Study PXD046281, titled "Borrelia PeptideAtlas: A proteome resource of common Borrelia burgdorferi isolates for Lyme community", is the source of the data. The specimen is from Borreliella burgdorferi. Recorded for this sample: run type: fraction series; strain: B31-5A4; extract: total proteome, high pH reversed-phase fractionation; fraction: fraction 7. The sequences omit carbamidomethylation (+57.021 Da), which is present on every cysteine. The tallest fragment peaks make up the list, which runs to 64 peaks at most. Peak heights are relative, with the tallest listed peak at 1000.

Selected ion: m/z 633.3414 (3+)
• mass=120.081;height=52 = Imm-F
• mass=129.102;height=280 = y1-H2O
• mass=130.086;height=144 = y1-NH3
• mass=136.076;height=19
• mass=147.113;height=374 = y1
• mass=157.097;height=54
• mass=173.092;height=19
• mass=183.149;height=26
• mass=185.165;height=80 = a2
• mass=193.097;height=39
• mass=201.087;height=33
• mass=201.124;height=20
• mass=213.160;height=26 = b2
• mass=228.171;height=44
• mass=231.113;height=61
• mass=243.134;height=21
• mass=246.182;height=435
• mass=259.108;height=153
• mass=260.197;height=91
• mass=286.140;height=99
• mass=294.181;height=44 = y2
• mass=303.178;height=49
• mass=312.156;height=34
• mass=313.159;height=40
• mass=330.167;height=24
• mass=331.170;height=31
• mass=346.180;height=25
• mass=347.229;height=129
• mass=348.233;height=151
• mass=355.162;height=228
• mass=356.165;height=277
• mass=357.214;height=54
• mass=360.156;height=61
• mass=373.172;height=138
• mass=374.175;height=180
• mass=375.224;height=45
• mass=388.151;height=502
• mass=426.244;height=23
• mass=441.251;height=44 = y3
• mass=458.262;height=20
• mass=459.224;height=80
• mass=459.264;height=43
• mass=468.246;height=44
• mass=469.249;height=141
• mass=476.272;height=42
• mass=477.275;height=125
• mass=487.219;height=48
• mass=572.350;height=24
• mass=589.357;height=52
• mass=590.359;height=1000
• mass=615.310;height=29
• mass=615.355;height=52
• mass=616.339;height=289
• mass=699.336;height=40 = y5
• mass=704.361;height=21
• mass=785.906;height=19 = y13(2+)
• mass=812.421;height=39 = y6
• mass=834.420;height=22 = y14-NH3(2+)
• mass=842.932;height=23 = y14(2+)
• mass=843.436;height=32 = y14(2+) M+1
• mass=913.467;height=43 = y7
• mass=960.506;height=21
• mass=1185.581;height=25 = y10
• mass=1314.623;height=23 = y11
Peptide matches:
#1 VLNKKEGSQTLEEFFK with an M+1 precursor, probability 0.90
Mods: none
Matched intensity: 20%
Bonds covered: 10 of 15
Measured neutral mass: 1897.002 Da (M+1 peak)
Order taken from the database: V1-L2, G7-Q9